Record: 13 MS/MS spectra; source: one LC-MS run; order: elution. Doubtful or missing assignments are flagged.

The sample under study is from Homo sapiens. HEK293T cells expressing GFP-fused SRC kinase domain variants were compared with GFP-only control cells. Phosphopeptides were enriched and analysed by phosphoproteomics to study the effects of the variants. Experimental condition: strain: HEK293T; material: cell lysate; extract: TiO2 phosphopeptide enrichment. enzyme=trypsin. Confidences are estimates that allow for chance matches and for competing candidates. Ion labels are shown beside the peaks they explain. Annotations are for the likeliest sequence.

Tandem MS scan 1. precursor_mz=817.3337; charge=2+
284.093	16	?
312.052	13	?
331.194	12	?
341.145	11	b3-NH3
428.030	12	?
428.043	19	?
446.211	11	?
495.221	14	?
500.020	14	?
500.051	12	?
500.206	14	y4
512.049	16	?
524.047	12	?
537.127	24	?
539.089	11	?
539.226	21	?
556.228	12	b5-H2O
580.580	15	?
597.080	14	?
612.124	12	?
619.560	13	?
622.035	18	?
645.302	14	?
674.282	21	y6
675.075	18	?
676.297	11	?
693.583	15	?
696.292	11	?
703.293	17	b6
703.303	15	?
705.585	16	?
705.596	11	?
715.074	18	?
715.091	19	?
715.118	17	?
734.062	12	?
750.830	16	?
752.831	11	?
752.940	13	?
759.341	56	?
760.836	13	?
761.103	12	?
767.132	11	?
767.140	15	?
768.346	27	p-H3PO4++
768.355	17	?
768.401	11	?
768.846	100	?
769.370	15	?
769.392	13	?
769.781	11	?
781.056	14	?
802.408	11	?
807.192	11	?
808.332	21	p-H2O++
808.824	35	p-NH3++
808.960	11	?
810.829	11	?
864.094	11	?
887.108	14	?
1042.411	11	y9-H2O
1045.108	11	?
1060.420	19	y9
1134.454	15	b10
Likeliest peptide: NDKSEEEQSSSS[+79.9663]VK
Reliability: 40%
Other candidates: NDKSEEEQSSS[+79.9663]SVK, probability 30%; NDKSEEEQS[+79.9663]SSSVK, probability 5%; NDKSEEEQSS[+79.9663]SSVK, probability 5%
Positional isomers that this scan does not fully resolve.
Protein match: Heterogeneous nuclear ribonucleoproteins C1/C2 (HNRNPC, P07910); Protein's organism: Homo sapiens

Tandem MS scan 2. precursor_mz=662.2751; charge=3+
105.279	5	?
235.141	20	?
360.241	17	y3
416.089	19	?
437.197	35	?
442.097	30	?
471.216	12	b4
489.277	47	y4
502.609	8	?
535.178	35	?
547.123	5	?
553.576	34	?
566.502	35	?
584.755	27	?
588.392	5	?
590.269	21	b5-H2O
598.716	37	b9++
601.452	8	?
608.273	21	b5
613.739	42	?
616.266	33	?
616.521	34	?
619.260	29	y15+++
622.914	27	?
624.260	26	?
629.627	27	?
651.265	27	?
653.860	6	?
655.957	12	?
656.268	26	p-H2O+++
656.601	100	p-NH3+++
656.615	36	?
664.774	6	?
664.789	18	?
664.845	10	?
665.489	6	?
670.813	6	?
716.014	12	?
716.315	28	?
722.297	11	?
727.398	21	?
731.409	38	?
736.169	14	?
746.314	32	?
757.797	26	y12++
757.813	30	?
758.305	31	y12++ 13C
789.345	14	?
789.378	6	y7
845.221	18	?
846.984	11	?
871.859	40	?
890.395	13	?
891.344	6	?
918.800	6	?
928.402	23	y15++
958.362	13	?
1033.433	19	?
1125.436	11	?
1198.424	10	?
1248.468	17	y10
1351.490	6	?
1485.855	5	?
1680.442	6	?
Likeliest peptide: ENNLHESEY[+79.9663]GDQEGKR
Reliability: 90%
Formula: C77H118N25O35P; Explained intensity: 31%; Protein match: Exonuclease 1 (EXO1, Q9UQ84); Protein's organism: Homo sapiens

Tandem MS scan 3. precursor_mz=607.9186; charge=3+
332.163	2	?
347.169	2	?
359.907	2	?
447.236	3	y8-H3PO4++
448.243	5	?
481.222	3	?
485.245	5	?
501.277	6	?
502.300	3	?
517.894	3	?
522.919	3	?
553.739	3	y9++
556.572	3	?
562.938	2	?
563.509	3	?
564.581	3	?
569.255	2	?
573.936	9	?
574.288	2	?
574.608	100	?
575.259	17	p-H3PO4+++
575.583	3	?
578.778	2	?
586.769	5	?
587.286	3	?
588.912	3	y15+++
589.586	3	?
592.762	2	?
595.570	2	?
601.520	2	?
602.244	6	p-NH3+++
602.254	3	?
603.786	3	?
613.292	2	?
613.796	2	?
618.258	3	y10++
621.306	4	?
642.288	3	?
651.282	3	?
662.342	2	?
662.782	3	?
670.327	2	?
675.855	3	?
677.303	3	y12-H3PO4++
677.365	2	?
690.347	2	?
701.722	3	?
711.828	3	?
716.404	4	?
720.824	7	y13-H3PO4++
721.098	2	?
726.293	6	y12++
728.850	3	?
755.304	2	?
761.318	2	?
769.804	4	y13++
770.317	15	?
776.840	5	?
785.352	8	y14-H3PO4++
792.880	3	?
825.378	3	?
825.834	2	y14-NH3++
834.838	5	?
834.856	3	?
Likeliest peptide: GPESESEDHRAS[+79.9663]GEVR
Reliability: 90%
Formula: C68H109N24O33P; Explained intensity: 19%; Protein match: DNA-dependent protein kinase catalytic subunit (PRKDC, P78527); Protein's organism: Homo sapiens

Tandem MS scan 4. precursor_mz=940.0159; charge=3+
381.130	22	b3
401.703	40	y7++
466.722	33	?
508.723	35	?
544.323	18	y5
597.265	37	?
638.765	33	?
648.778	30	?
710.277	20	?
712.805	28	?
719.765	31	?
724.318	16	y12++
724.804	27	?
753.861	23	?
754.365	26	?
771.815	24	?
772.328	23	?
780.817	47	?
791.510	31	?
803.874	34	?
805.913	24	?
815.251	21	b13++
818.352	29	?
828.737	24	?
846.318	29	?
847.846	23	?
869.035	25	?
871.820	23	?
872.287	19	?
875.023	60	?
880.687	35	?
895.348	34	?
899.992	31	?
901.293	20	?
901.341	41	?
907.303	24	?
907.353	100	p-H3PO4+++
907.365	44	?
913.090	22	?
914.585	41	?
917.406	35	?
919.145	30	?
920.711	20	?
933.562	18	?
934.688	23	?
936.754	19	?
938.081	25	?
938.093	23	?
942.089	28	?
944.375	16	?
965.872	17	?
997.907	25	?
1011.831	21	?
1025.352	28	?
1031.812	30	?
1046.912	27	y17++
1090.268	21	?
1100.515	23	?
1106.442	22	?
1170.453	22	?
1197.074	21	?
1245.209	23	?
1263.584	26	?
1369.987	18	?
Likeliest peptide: GRS[+79.9663]TDEY[+79.9663]SEADEEEEEEEGKPSR
Reliability: 35%
Other candidates: GRSTDEY[+79.9663]S[+79.9663]EADEEEEEEEGKPSR, probability 20%; GRST[+79.9663]DEY[+79.9663]SEADEEEEEEEGKPSR, probability 15%; GRS[+79.9663]TDEYS[+79.9663]EADEEEEEEEGKPSR, probability 15%; none of these, probability 15%
Positional isomers that this scan does not fully resolve.

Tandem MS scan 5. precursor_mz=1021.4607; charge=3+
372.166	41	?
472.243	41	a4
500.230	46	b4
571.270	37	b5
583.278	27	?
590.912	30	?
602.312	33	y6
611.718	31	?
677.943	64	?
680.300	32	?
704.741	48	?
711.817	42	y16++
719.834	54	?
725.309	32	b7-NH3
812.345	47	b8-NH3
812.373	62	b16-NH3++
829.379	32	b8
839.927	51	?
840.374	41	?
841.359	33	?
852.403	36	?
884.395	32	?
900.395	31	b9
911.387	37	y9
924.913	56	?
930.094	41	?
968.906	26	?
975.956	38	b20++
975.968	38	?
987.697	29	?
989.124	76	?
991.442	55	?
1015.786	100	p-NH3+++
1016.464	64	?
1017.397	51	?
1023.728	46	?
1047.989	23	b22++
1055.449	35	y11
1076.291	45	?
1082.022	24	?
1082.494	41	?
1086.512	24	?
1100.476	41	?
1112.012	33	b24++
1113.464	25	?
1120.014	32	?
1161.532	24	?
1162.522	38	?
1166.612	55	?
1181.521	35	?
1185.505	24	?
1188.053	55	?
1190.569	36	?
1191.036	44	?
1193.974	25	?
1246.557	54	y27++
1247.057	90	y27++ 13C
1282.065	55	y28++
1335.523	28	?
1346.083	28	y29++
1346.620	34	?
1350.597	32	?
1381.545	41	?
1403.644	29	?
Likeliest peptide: EELQANGSAPAADKEEPAAAGSGAAS[+79.9663]PSAAEK
Reliability: 90%
Formula: C122H197N36O54P; Explained intensity: 34%; Protein match: Myristoylated alanine-rich C-kinase substrate (MARCKS, P29966); Protein's organism: Homo sapiens

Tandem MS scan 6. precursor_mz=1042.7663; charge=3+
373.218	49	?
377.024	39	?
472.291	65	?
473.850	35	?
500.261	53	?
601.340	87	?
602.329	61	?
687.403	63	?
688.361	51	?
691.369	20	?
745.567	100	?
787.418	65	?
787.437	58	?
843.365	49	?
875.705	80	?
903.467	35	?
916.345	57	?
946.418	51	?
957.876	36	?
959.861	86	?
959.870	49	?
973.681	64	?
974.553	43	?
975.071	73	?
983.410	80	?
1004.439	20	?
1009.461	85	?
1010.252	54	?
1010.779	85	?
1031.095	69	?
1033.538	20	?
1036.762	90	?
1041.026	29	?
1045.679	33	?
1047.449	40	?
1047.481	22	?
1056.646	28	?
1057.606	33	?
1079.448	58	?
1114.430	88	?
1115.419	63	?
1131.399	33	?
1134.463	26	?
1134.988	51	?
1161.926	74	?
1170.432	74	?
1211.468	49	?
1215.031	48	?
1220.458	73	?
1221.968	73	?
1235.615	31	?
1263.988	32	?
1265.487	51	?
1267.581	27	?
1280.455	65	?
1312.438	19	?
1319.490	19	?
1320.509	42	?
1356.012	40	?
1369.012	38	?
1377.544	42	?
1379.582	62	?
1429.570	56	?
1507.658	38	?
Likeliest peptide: unassigned

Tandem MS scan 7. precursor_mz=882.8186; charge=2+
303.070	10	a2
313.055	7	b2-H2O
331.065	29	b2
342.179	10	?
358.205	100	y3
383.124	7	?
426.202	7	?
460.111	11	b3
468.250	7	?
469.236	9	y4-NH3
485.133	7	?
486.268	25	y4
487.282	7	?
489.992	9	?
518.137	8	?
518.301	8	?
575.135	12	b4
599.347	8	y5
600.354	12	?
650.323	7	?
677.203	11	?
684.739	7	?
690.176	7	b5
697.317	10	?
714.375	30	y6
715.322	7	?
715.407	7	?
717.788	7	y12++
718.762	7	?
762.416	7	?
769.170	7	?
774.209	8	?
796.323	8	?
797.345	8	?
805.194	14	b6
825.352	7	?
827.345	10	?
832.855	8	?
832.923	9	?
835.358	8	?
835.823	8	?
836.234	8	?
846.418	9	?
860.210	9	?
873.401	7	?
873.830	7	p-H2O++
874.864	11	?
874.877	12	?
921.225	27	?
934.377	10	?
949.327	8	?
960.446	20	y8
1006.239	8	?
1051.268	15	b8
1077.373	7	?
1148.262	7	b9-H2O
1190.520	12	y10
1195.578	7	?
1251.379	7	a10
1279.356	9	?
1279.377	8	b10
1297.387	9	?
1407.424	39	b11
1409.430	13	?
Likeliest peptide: SY[+79.9663]EDDDDMDLQPNK
Reliability: 99%
Formula: C68H102N17O34PS; Explained intensity: 50%; Protein match: Mini-chromosome maintenance complex-binding protein (MCMBP, Q9BTE3); Protein's organism: Homo sapiens

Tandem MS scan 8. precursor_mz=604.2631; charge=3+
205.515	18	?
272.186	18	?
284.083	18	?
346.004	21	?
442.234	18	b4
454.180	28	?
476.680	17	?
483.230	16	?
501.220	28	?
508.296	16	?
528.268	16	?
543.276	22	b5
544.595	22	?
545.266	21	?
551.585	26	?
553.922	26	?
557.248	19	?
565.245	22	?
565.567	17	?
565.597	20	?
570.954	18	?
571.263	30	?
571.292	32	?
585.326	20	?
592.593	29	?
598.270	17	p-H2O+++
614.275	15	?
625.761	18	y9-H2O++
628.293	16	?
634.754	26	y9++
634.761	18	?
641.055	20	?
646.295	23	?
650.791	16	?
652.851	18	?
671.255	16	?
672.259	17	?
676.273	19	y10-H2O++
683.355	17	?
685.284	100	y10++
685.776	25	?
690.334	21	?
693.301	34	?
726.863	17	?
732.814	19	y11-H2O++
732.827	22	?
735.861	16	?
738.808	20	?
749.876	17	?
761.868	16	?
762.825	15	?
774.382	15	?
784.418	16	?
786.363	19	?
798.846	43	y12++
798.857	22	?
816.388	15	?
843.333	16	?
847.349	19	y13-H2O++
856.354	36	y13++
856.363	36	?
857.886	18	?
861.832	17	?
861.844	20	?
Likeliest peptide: VDNLTY[+79.9663]RTS[+79.9663]PDTLR
Reliability: 55%
Other candidates: VDNLTYRTS[+79.9663]PDT[+79.9663]LR, probability 10%; VDNLTY[+79.9663]RTSPDT[+79.9663]LR, probability 10%; VDNLTYRT[+79.9663]S[+79.9663]PDTLR, probability 10%; none of these, probability 15%
Positional isomers that this scan does not fully resolve.

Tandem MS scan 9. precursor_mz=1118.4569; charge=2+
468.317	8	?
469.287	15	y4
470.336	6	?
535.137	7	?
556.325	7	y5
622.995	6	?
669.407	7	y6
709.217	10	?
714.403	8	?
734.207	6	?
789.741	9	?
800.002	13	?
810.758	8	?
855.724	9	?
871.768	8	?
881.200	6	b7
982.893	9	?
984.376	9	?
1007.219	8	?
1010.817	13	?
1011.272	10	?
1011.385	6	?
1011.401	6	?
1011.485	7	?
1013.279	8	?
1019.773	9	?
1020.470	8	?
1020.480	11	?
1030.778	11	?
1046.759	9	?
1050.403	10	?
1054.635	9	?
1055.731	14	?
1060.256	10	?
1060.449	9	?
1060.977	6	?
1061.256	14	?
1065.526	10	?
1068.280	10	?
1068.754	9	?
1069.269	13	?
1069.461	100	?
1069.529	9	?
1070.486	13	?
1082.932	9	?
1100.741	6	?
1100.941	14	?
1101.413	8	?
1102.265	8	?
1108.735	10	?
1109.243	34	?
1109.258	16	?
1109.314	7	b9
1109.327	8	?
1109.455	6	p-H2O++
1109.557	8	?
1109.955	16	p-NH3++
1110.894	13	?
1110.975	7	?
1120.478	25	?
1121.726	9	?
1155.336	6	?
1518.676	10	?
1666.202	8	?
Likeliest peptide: S[+79.9663]QS[+79.9663]ESSDEVTELDLSHGKK
Reliability: 35%
Other candidates: S[+79.9663]QSES[+79.9663]SDEVTELDLSHGKK, probability 20%; S[+79.9663]QSESS[+79.9663]DEVTELDLSHGKK, probability 20%; SQS[+79.9663]ESS[+79.9663]DEVTELDLSHGKK, probability 5%; none of these, probability 20%
Positional isomers that this scan does not fully resolve.

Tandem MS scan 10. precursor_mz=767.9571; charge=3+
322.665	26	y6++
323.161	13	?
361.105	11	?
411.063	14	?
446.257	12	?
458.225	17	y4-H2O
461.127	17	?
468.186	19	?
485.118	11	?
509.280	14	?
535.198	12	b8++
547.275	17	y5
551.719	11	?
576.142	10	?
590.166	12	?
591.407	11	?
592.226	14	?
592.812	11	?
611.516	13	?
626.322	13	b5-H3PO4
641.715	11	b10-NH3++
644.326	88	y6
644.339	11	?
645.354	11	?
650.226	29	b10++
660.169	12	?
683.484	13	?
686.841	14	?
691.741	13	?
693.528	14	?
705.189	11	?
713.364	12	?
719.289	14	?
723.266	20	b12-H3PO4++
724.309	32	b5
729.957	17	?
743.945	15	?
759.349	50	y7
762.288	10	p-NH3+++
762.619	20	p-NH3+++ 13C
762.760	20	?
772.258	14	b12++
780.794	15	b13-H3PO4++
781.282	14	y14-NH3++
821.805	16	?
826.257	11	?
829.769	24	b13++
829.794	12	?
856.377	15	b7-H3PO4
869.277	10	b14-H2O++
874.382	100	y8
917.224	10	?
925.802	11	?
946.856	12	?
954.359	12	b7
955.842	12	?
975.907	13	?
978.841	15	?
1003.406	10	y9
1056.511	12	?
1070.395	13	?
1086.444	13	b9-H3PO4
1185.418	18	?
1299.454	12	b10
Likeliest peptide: KWS[+79.9663]LEDDDDDEDDPAEAEK
Reliability: 99%
Formula: C91H133N22O46P; Explained intensity: 53%; Protein match: Probable ATP-dependent RNA helicase DDX46 (DDX46, Q7L014); Protein's organism: Homo sapiens

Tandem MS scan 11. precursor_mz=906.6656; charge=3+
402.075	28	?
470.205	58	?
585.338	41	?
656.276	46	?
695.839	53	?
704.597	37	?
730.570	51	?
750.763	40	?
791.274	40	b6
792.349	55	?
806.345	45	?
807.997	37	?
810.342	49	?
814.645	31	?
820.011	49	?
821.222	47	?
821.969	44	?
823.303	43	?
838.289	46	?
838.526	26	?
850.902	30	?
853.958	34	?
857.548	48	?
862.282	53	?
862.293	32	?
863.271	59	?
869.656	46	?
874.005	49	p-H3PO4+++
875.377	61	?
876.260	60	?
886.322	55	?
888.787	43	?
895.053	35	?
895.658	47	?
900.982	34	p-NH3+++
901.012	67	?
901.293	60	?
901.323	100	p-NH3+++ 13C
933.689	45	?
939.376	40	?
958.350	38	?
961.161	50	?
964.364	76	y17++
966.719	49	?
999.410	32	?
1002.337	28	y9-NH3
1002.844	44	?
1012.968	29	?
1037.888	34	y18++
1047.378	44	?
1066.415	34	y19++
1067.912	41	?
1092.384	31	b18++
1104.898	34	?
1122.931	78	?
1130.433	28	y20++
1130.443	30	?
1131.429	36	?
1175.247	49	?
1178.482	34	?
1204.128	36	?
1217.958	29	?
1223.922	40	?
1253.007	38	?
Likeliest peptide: NTY[+79.9663]QGFNGMDRDYGPGSY[+79.9663]GGMDR
Reliability: 50%
Other candidates: none of these, probability 50%

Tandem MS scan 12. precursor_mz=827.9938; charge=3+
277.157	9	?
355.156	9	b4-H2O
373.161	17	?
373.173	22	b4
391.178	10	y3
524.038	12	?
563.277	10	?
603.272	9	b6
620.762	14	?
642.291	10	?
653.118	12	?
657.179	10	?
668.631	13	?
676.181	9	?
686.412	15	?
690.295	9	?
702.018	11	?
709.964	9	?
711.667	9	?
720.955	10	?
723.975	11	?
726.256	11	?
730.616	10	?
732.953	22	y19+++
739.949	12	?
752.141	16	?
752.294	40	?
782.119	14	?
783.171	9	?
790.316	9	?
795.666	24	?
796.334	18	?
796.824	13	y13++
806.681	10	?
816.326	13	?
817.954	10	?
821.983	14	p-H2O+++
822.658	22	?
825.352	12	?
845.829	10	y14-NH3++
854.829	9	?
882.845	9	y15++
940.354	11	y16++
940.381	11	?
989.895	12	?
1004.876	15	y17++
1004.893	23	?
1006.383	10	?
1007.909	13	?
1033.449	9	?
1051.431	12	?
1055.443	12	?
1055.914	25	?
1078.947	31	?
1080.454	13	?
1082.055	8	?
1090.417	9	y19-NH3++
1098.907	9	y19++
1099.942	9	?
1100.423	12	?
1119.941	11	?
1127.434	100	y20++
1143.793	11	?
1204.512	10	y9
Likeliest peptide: DLGSTEDGDGTDDFLT[+79.9663]DKEDEK
Reliability: 85%
Other candidates: none of these, probability 15%
Formula: C97H149N24O50P; Explained intensity: 29%; Protein match: Surfeit locus protein 2 (SURF2, Q15527); Protein's organism: Homo sapiens

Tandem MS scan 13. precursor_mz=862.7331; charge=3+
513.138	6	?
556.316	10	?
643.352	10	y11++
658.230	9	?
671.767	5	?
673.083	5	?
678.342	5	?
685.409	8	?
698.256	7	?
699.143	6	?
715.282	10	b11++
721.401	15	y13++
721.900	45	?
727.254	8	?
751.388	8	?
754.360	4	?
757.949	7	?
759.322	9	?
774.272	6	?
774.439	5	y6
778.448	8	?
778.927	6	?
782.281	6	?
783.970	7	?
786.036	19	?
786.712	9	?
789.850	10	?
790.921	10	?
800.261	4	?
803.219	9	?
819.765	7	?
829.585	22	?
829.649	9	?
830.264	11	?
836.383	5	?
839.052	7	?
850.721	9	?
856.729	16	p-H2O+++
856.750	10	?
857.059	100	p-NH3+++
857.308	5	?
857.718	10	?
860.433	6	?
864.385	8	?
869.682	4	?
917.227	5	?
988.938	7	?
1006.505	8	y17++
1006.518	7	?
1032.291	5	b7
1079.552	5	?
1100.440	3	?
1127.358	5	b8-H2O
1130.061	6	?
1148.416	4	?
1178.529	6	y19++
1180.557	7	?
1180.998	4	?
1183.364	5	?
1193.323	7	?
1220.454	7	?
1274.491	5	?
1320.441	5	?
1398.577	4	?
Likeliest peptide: ETTY[+79.9663]Y[+79.9663]DVLGVKPNATQEELKK
Reliability: 85%
Other candidates: none of these, probability 15%
Formula: C108H174N26O43P2; Explained intensity: 29%; Protein match: DnaJ homolog subfamily A member 1 (DNAJA1, P31689); Protein's organism: Homo sapiens